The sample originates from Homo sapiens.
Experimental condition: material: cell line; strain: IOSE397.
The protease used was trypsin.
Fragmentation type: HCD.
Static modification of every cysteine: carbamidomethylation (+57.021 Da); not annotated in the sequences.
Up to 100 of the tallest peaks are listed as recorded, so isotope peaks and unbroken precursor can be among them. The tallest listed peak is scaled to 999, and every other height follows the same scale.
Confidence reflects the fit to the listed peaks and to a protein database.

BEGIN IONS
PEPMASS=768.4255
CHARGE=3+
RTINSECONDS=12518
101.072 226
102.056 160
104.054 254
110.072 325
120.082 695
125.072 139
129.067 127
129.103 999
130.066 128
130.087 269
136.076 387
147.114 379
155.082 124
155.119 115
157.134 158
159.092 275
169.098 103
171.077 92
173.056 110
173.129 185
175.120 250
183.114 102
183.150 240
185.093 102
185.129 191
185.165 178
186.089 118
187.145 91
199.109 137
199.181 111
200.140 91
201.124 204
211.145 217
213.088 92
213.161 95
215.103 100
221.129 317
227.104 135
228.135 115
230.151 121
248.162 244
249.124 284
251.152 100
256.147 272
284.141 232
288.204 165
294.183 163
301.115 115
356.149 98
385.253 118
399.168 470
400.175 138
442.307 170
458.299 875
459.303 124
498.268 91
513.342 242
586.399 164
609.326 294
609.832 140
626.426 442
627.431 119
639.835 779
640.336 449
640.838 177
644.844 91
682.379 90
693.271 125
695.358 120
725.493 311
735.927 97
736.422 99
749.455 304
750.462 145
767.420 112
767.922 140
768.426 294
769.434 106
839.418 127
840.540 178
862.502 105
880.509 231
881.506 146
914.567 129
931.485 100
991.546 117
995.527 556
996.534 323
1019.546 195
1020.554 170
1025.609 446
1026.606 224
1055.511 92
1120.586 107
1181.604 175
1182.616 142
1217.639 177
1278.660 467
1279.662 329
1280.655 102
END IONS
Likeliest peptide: KSILALVDGQPWDMYKPLTK [confident, 99%]
Mass error: +6.6 ppm
Intensity explained: 70%
Cleavages seen: 13 of 19
From protein: Large ribosomal subunit protein mL39 (MRPL39, Q9NYK5)
Residues: 102-121
Species: Homo sapiens
Annotation: Imm-Q 101.072, Imm-M 104.054, y1-18 129.103, y1-17 130.087, Imm-Y 136.076, y1 147.114, int LA-28 157.134, Imm-W 159.092, int DG 173.056, int SI-28 173.129, int SI-18 183.114, int PL-28 183.150, int LA 185.129, int LV-28 185.165, int GQ 186.089, b2-17 199.109, int SI 201.124, int PL 211.145, int LV 213.161, int VD 215.103, y2-18 230.151, y2 248.162, int PW-28 256.147, int PW 284.141, int DGQ 301.115, int PWD 399.168, int PWD iso1 400.175, b4 442.307, y4 458.299, y4 iso1 459.303, y8^2 498.268, b5 513.342, y5 586.399, b6 626.426, b6 iso1 627.431, y10^2 639.835, y10^2 iso1 640.336, y10^2 iso2 640.838, int PWDMY 693.271, y11-17^2 695.358, b7 725.493, y6 749.455, y6 iso1 750.462, p^3 768.426, y14^2 839.418, y7 880.509, y7 iso1 881.506, y16^2 931.485, y8 995.527, y8 iso1 996.534, b18-18^2 1019.546, b10 1025.609, b10 iso1 1026.606, y9 1181.604, y9 iso1 1182.616, y10 1278.660, y10 iso1 1279.662, y10 iso2 1280.655